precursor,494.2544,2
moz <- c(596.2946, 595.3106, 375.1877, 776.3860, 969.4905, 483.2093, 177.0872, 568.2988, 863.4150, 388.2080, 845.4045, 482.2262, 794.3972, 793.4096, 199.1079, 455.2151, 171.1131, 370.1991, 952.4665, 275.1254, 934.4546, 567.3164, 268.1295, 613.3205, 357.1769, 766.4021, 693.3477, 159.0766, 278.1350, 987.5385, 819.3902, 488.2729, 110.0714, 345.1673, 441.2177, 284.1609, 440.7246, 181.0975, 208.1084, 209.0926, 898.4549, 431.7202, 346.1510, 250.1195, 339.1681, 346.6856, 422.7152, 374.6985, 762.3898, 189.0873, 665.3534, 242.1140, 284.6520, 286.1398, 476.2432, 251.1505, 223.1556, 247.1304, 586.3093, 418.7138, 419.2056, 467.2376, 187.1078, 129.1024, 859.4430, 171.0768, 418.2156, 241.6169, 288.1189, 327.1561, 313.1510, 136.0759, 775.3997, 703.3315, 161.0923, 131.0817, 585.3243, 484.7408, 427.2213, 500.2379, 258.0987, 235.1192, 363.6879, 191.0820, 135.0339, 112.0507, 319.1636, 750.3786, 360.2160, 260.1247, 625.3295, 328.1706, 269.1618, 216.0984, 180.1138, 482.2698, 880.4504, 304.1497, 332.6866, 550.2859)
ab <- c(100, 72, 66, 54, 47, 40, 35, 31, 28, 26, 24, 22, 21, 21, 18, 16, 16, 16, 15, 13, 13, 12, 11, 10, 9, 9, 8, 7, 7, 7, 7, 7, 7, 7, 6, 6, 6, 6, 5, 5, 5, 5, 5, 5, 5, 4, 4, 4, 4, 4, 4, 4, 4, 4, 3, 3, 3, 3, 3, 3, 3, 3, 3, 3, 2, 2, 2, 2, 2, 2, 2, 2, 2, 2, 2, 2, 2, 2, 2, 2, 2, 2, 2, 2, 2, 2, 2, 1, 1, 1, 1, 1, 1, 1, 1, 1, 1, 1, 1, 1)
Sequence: QPHHIPTSA - almost certain, 99%
Molecular formula: C43H66N14O13
Theoretical neutral mass: 986.4934 Da
Matched intensity: 61%
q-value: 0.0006
Measured neutral mass: 986.494 Da
Explained peaks: 110.07 (H immonium); 159.08 (y2-H2O); 161.09 (int(TS-CO)); 171.08 (int(TS-H2O)); 171.11 (int(PT-CO)); 177.09 (y2); 181.10 (int(PT-H2O)); 189.09 (int(TS)); 199.11 (int(PT)); 208.11 (b2-H2O); 209.09 (b2-NH3); 223.16 (int(HI-CO)); 235.12 (int(PH)); 241.62 (b4-H2O++); 247.13 (int(HH-CO)); 251.15 (int(HI)); 260.12 (y3-H2O); 268.13 (int(PTS-H2O)); 275.13 (int(HH)); 278.14 (y3); 286.14 (int(PTS)); 345.17 (b3-H2O); 346.15 (b3-NH3); 346.69 (b6-H2O++); 357.18 (y4-H2O); 375.19 (y4); 388.21 (int(HHI)); 440.72 (b8-H2O++); 441.22 (b8-NH3++); 482.23 (b4-H2O); 483.21 (b4-NH3); 488.27 (y5); 500.24 (b4); 585.32 (a5); 595.31 (b5-H2O); 596.29 (b5-NH3); 613.32 (b5); 625.33 (y6); 693.35 (b6-NH3); 762.39 (y7); 793.41 (b7-H2O); 794.40 (b7-NH3); 859.44 (y8); 880.45 (b8-H2O); 898.45 (b8)

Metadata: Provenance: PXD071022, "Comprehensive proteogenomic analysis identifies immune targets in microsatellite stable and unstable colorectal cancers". Source species: Homo sapiens. These peptides were analyzed without prior protease digestion. The spectra were recorded on Orbitrap Ascend.